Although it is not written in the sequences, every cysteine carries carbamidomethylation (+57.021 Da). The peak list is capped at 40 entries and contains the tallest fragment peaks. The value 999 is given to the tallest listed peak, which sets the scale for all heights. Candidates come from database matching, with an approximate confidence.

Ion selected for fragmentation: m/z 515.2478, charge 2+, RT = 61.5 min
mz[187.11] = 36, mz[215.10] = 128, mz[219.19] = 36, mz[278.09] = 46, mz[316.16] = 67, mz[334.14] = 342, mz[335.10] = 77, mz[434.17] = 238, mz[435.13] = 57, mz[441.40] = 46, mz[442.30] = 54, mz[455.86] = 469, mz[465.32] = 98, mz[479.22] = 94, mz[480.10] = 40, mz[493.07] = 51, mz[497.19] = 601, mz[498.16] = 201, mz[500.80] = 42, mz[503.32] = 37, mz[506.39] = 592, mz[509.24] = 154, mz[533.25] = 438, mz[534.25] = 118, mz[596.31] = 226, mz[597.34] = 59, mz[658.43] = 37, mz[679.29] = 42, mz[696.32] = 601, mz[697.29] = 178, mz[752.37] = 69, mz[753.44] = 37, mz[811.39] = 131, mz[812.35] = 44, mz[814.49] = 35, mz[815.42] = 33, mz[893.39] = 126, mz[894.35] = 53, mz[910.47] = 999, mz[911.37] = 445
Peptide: NYGVVYDVT
Certainty: confident
Modifications: none
Elemental formula: C47H68N10O16
Monoisotopic mass: 1028.4815 Da
Source protein: Outer membrane porin C (ompC, Q8XE41)
Neutral mass: 1028.481 Da
Marked peaks:
mz[187.11] = 36 = n/a, mz[215.10] = 128 = n/a, mz[219.19] = 36 = y2, mz[278.09] = 46 = b2, mz[316.16] = 67 = y3-H2O, mz[334.14] = 342 = y3, mz[335.10] = 77 = b3, mz[434.17] = 238 = b4, mz[435.13] = 57 = b4 iso1, mz[441.40] = 46 = n/a, mz[442.30] = 54 = n/a, mz[455.86] = 469 = n/a, mz[465.32] = 98 = n/a, mz[479.22] = 94 = y4-H2O, mz[480.10] = 40 = y4-H2O iso1, mz[493.07] = 51 = n/a, mz[497.19] = 601 = y4, mz[498.16] = 201 = y4 iso1, mz[500.80] = 42 = n/a, mz[503.32] = 37 = n/a, mz[506.39] = 592 = precursor-H2O++, mz[509.24] = 154 = n/a, mz[533.25] = 438 = b5, mz[534.25] = 118 = b5 iso1, mz[596.31] = 226 = y5, mz[597.34] = 59 = y5 iso1, mz[658.43] = 37 = n/a, mz[679.29] = 42 = b6-NH3, mz[696.32] = 601 = b6, mz[697.29] = 178 = b6 iso1, mz[752.37] = 69 = y7, mz[753.44] = 37 = y7 iso1, mz[811.39] = 131 = b7, mz[812.35] = 44 = b7 iso1, mz[814.49] = 35 = n/a, mz[815.42] = 33 = n/a, mz[893.39] = 126 = b8-NH3, mz[894.35] = 53 = b8-NH3 iso1, mz[910.47] = 999 = b8, mz[911.37] = 445 = b8 iso1

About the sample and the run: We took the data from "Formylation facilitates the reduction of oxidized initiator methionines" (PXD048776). This one is from Escherichia coli. Proteins were cut into peptides with trypsin. The method of fragmentation was CID. Fragment masses are of low resolution, good to about 0.5 m/z.